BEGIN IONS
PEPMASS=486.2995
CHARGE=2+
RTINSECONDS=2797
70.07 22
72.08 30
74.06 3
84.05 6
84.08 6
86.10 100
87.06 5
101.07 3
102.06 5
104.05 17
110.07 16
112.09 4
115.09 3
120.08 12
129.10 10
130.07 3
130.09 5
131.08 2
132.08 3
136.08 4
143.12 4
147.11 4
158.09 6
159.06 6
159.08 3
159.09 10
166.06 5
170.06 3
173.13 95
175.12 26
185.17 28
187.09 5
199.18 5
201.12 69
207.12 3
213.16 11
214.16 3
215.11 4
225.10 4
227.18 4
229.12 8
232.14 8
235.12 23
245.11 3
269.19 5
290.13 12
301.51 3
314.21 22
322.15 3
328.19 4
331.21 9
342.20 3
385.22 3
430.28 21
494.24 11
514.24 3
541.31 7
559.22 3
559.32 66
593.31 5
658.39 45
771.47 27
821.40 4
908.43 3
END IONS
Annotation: imm(V) (72.08), imm(E-H2O) (84.05), imm(L/I) (86.10), imm(E) (102.06), imm(R-NH3) (112.09), y1-NH3 (158.09), a2 (173.13), y1 (175.12), LV-CO internal (185.17), LL-CO internal (199.18), b2 (201.12), LV internal (213.16), y2-NH3 (215.11), LL internal (227.18), VE internal (229.12), y2 (232.14), b3 (314.21), VEV internal (328.19), y3 (331.21), LVE internal (342.20), y4 (430.28), y5-H2O (541.31), y5 (559.32), y6 (658.39), y7 (771.47)
Peptide call: SLLVEVVGR (99%)
Monoisotopic mass: 970.5811 Da
Cleavages seen: 7 of 8
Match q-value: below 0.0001
Protein: Phosphoribosylglycinamide formyltransferase (purN, A0ABY6IAF8)
Taxon: Streptomyces peucetius
Looks chimeric with: MWPHSPMVGFDR [z=3] - y4 (494.24), y5 (593.31), y7 (821.40), y8 (908.43)

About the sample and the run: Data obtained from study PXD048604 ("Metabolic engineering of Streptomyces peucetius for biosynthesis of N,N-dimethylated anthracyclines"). In terms of species, the sample is from Streptomyces peucetius subsp. caesius. The proteins underwent trypsin digestion. Which instrument and fragmentation? Q Exactive HF and HCD.